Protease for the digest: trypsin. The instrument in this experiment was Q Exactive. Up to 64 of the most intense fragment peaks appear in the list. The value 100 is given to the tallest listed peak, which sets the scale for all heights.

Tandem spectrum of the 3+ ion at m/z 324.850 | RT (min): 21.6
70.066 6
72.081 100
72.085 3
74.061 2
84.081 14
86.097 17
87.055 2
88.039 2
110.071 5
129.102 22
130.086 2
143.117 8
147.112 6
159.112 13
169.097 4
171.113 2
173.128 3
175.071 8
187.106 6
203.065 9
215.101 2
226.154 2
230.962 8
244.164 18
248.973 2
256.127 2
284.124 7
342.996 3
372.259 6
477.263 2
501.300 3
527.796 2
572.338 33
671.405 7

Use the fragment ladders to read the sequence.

The precursor m/z of 324.850 at charge 3+ translates to a neutral mass of 971.528 Da.

In the y series, reading runs from the C-terminus and begins at water plus a proton (19.018):
y1 147.112: +128.094 = K
y2 244.164: +97.052 = P
y3 372.259: +128.095 = K
y4 501.300: +129.041 = E
y5 572.338: +71.038 = A
y6 671.405: +99.067 = V
MH+ minus the last y ion: 301.13 = residues left unassigned

From these steps alone: [301.13 Da]VAEKPK.

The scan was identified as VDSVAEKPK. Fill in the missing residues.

The gap of 301.13 is VDS, calculated 301.127.
Total: 971.529 Da calculated, 971.528 Da from the precursor.

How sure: 99%
Ions assigned:
70.066 → immonium P
72.081 → immonium V
74.061 → y1 2+
84.081 → immonium K-NH3
88.039 → immonium D
129.102 → y1-H2O
130.086 → y1-NH3
143.117 → internal-VA-CO
147.112 → y1
171.113 → internal-VA
175.071 → internal-DS-CO
187.106 → a2
203.065 → internal-DS
215.101 → b2
226.154 → y2-H2O
244.164 → y2
284.124 → b3-H2O
372.259 → y3
501.300 → y4
572.338 → y5
671.405 → y6